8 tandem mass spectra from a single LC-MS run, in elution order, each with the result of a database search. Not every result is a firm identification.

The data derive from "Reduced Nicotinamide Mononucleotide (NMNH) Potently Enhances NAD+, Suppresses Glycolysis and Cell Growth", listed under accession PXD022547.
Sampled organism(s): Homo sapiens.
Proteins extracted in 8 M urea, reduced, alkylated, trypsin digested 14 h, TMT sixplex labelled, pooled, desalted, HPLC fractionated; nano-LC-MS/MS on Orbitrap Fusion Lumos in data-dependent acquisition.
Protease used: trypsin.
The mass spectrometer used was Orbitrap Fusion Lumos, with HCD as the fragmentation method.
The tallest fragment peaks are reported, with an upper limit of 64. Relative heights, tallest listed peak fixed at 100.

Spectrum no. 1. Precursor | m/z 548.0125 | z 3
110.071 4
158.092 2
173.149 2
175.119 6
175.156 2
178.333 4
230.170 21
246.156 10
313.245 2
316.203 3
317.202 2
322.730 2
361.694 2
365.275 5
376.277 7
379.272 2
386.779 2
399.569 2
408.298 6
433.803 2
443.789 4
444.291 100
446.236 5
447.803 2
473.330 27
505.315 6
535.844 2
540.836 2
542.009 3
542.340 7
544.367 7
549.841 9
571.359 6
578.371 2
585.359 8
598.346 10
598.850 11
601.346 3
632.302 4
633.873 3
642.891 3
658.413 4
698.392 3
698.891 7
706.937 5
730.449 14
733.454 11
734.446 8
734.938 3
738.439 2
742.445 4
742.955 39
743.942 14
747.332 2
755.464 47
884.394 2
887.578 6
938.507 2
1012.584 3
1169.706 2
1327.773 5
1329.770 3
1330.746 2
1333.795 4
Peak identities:
intact tag 230.170
y1 376.277
b3^2 386.779
b4^2 444.291
y2 473.330
b6-H2O^2 540.836
prec-H2O^3 542.009
prec-NH3^3 542.340
y3 544.367
b6^2 549.841
b7^2 585.359
y8^2 642.891
y4 658.413
y5-NH3 738.439
y5 755.464
b4 887.578
b7 1169.706
Ranked matches:
#1 (tmt)-KGK(tmt)DPNAPK(tmt), probability 70%
#2 K(tmt)GK(tmt)DPNAPK(tmt), probability 25%
Positional isomers that this scan does not fully resolve.
From protein: FACT complex subunit SSRP1 (SSRP1, Q08945); Location: 540-548; Organism: Homo sapiens

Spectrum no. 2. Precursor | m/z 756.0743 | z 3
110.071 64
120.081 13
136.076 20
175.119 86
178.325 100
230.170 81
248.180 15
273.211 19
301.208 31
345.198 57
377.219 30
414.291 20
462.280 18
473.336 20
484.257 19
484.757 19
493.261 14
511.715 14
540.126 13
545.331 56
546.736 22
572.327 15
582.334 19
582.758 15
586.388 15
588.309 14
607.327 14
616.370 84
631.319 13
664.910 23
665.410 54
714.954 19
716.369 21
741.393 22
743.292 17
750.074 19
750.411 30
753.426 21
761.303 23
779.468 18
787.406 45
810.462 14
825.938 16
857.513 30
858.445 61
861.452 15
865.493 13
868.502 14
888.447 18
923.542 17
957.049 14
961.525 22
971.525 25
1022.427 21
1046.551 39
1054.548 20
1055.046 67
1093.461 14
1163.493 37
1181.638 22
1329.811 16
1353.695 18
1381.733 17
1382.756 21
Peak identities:
imm. H 110.071
imm. Y 136.076
y1 175.119
intact tag 230.170
a1 273.211
b1 301.208
b5^2 377.219
b2 414.291
y5^2 462.280
b7-H2O^2 484.257
b7-H2O^2+i 484.757
b7^2 493.261
b3 545.331
b9^2 607.327
b4 616.370
prec-NH3^3 750.074
prec-NH3^3+i 750.411
b5 753.426
y4 810.462
y5 923.542
y7 1181.638
y9 1381.733
Ranked matches:
#1 (tmt)-AIMAHMTVEEIYK(tmt)DR selected as M+1, probability 99%
Calculated monoisotopic mass: 2264.2063 Da; Bond coverage: 12 of 14; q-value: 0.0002; From protein: Flotillin-1 (FLOT1, O75955); Location: 110-124; Organism: Homo sapiens; Stretches of unproven order: Y12-D14

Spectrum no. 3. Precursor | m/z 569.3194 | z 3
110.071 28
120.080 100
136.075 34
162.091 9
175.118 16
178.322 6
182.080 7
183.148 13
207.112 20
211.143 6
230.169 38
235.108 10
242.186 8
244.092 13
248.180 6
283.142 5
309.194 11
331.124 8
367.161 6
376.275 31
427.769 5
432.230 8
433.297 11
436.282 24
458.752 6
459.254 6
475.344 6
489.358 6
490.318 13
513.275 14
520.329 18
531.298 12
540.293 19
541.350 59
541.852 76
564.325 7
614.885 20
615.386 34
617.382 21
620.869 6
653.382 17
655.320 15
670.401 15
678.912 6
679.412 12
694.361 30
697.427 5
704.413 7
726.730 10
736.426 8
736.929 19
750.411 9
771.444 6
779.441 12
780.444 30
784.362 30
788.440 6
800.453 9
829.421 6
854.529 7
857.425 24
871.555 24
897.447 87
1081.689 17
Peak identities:
imm. F 120.080
y1 175.118
a2 207.112
intact tag 230.169
b2 235.108
SDQ internal 331.124
y5-NH3^2 427.769
y5^2 436.282
y7^2 541.350
y7^2+i 541.852
y8^2 614.885
y9-NH3^2 670.401
y9^2 678.912
y10^2 736.426
y5-NH3 854.529
y5 871.555
y7 1081.689
Ranked matches:
#1 FSDQFPLPLK(tmt)ER, probability 99%
Calculated monoisotopic mass: 1704.9402 Da; Bond coverage: 6 of 11; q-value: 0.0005; From protein: Transportin-1 (TNPO1, Q92973); Location: 880-891; Organism: Homo sapiens; Stretches of unproven order: F1-S2, P6-L7, P8-E11

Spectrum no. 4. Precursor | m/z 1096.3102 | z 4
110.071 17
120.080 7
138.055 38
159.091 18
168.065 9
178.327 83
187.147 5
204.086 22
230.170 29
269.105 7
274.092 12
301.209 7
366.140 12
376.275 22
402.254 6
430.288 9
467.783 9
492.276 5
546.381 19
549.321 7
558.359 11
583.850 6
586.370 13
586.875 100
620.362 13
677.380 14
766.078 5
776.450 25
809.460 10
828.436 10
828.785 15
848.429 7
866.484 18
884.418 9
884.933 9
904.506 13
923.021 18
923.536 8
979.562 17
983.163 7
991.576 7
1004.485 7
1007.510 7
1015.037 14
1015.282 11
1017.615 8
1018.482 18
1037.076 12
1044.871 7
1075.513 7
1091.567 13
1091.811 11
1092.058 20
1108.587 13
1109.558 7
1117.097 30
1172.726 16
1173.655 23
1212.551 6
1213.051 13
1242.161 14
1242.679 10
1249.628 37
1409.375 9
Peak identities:
imm. H 110.071
imm. F 120.080
imm. W 159.091
intact tag 230.170
MH internal 269.105
b1 301.209
y1 376.275
b2 402.254
y3 546.381
b3 549.321
y6^2 558.359
y7^2 586.875
b4 620.362
b5 677.380
b6 776.450
y11^2 809.460
y18^3 828.436
y12^2 866.484
b7 904.506
y13^2 923.021
y14^2 979.562
b16^2 1018.482
y15^2 1037.076
y23^3 1044.871
prec-H2O^4 1091.567
prec-NH3^4 1091.811
prec-NH3^4+i 1092.058
y16-NH3^2 1108.587
y16^2 1117.097
y7 1172.726
y17^2 1173.655
b19^2 1212.551
b19^2+i 1213.051
y18^2 1242.161
b10 1249.628
Ranked matches:
#1 (tmt)-ATFAGVQTEDWGQFMHIC(cam)DIINTTQDGPK(tmt)DAVK(tmt) selected as M+1, probability 99%
Calculated monoisotopic mass: 4380.2127 Da; Bond coverage: 20 of 32; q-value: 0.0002; From protein: TOM1-like protein 1 (TOM1L1, O75674); Location: 22-54; Organism: Homo sapiens; Stretches of unproven order: T8-D10, W11-M15, T23-D26, P28-D30, A31-V32

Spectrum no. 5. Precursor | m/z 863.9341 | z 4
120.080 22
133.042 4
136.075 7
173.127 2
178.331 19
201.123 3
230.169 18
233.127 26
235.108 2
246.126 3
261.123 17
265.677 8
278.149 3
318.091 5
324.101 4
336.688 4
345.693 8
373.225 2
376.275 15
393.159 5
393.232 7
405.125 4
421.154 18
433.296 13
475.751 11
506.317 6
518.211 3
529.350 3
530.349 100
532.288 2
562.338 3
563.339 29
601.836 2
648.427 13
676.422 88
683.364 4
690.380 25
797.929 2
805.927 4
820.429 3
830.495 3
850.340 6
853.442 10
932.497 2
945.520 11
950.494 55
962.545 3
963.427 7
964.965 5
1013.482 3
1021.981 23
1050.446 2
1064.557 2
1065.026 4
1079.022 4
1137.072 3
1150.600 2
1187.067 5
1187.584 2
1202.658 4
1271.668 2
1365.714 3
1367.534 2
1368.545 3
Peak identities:
imm. F 120.080
imm. C(cam) 133.042
imm. Y 136.075
IS-CO internal 173.127
IS internal 201.123
intact tag 230.169
PY-CO internal 233.127
FS internal 235.108
PY internal 261.123
y3^2 265.677
SDD internal 318.091
YC(cam) internal 324.101
y4^2 345.693
y1 376.275
SSDD internal 405.125
PYC(cam) internal 421.154
y2 433.296
y6^2 475.751
y3 530.349
y7^2 532.288
b9^2 601.836
b10^2 683.364
y4 690.380
y5 853.442
y6 950.494
b16^2 1021.981
y8 1150.600
b19-NH3^2 1187.067
b9 1202.658
b10 1365.714
Ranked matches:
#1 YLGIPGDK(tmt)EYC(cam)ISSDDLFSLPYC(cam)PGK(tmt), probability 90%
Calculated monoisotopic mass: 3451.7086 Da; Bond coverage: 11 of 25; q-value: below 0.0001; From protein: Thioredoxin reductase 1, cytoplasmic (TXNRD1, Q16881); Location: 317-342; Organism: Homo sapiens; Stretches of unproven order: Y1-E9, C11-D16, L17-F18

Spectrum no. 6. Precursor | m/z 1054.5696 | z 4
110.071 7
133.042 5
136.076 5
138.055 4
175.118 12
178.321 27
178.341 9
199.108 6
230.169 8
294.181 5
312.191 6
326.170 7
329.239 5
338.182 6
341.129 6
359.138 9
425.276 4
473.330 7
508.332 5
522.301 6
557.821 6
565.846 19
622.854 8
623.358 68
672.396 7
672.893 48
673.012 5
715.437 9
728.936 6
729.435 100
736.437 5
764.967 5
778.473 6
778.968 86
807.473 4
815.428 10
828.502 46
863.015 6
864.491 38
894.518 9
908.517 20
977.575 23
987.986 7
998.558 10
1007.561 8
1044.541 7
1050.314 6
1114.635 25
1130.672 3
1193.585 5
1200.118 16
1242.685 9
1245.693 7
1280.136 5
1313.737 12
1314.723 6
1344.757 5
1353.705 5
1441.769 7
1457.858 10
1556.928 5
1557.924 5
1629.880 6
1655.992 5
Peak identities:
imm. H 110.071
imm. C(cam) 133.042
imm. Y 136.076
y1 175.118
PT internal 199.108
intact tag 230.169
PTI-H2O internal 294.181
PTI internal 312.191
b1 329.239
y2 338.182
C(cam)PT-H2O internal 341.129
C(cam)PT internal 359.138
PTIL internal 425.276
b5^2 508.332
y4 522.301
y10^2 557.821
b6^2 565.846
b7^2 623.358
b8^2 672.893
b9^2 729.435
y6 736.437
b10^2 778.968
y7 807.473
y15^2 815.428
b11^2 828.502
y8 864.491
b12^2 908.517
y9 977.575
y18^2 987.986
b14-H2O^2 998.558
b14^2 1007.561
y19^2 1044.541
y10 1114.635
b6 1130.672
y22^2 1200.118
y11 1242.685
b7 1245.693
y23^2 1280.136
y12 1313.737
b8 1344.757
y13 1441.769
b9 1457.858
b10 1556.928
b10+i 1557.924
b11 1655.992
Ranked matches:
#1 (tmt)-VIK(tmt)SEDDVLVVC(cam)PTILTEDGMQAQHLGATLALYR selected as M+1, probability 99%
Calculated monoisotopic mass: 4213.2532 Da; Bond coverage: 24 of 33; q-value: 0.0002; From protein: ATP-dependent RNA helicase DHX29 (DHX29, Q7Z478); Location: 414-447; Organism: Homo sapiens; Stretches of unproven order: I2-E5, P13-T14, T17-D19, G20-M21, T29-L30, A31-L32

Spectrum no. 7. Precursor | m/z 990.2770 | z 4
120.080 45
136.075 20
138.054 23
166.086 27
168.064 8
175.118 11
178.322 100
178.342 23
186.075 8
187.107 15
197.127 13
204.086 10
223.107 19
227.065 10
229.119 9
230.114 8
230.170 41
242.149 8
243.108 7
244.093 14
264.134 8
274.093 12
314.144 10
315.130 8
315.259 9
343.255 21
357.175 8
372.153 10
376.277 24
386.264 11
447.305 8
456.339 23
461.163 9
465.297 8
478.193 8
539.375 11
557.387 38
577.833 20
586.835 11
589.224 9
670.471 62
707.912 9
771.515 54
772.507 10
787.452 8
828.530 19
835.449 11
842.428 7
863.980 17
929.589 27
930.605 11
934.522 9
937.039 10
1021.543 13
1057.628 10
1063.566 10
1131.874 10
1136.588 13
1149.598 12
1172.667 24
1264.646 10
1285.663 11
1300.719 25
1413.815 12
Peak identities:
imm. F 120.080
imm. Y 136.075
y1 166.086
SV internal 187.107
y2 223.107
VE internal 229.119
TQ internal 230.114
intact tag 230.170
QI internal 242.149
QN internal 243.108
QD internal 244.093
QNA internal 314.144
a1 315.259
b1 343.255
DQI internal 357.175
QDQ internal 372.153
b2 456.339
QYAD internal 478.193
b3-H2O 539.375
b3 557.387
b4 670.471
b5 771.515
b6 828.530
b7 929.589
b8 1057.628
b9 1172.667
y20-NH3^2 1264.646
y9 1285.663
b10 1300.719
b11 1413.815
Ranked matches:
#1 (tmt)-IITITGTQDQIQNAQYLLQN(deam)SVK(tmt)QYADVEGF, probability 50%
#2 (tmt)-IITITGTQDQIQNAQYLLQ(deam)NSVK(tmt)QYADVEGF, probability 15%
#3 (tmt)-IITITGTQDQIQNAQ(deam)YLLQNSVK(tmt)QYADVEGF, probability 10%
#4 (tmt)-IITITGTQDQIQNAQYLLQNSVK(tmt)QYADVEGF selected as M+1, probability 5%
The 1 Da shift has two readings: isotope or deamidation.

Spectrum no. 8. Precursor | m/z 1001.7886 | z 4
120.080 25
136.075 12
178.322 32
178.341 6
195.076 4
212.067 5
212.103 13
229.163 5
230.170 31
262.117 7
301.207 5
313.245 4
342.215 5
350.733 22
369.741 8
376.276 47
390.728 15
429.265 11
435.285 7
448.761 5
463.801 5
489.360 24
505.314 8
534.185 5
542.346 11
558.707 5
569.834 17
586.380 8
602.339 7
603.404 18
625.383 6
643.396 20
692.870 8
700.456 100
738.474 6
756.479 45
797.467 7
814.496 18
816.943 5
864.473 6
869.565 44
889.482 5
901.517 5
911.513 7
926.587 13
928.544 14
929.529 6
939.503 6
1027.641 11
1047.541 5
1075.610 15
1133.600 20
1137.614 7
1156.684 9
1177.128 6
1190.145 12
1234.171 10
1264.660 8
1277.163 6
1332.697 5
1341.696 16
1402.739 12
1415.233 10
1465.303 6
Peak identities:
imm. F 120.080
imm. Y 136.075
NP internal 212.103
intact tag 230.170
FN internal 262.117
b1 301.207
y4-NH3^2 342.215
y4^2 350.733
y1 376.276
b2 429.265
y2 489.360
b3 542.346
y3-NH3 586.380
y3 603.404
b4-H2O 625.383
b4 643.396
y4 700.456
b5-H2O 738.474
b5 756.479
y5-NH3 797.467
y5 814.496
b6 869.565
y6-NH3 911.513
b7 926.587
y6 928.544
b8 1027.641
y7 1075.610
b16^2 1133.600
b9 1156.684
b17^2 1190.145
b19^2 1277.163
b20-H2O^2 1332.697
b20^2 1341.696
b11 1402.739
b21^2 1415.233
Ranked matches:
#1 (tmt)-AQLTLLGTEMDYVEDK(tmt)LSSEFVFNNPNIK(tmt) selected as M+1, probability 99%
Calculated monoisotopic mass: 4002.1269 Da; Bond coverage: 22 of 28; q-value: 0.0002; From protein: Iron-sulfur cluster assembly 1 homolog, mitochondrial (ISCA1, Q9BUE6); Location: 90-118; Organism: Homo sapiens; Stretches of unproven order: M10-D11, Y12-K16